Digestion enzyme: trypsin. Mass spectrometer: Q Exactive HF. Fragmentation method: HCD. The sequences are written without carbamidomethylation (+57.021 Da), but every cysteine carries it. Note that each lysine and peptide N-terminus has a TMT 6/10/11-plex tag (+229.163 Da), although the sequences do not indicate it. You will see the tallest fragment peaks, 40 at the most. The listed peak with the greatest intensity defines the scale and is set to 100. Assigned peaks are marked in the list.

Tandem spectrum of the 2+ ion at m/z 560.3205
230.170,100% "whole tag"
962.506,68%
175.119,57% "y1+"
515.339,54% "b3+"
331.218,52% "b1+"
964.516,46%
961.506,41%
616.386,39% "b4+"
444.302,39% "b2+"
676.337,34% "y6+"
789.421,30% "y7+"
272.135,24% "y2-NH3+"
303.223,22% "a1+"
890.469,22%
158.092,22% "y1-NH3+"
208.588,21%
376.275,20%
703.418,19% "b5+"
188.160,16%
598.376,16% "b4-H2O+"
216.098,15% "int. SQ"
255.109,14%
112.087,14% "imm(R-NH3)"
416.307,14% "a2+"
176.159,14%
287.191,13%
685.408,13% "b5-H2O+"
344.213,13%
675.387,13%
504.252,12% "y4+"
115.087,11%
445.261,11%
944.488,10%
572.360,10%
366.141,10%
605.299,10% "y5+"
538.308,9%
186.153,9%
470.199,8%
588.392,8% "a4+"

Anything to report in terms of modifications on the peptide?
Nope.

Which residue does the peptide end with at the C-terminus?
Arginine (R)

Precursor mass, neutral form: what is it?
By the relation M = (m/z − 1.00728) × 2, M is 1118.626 Da.

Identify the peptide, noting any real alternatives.
* TIATSQNR: confident, 99%

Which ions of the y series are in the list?
y1, y4, y5, y6 and y7.

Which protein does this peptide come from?
Prohibitin-2 (PHB2, Q99623), residues 263 to 270.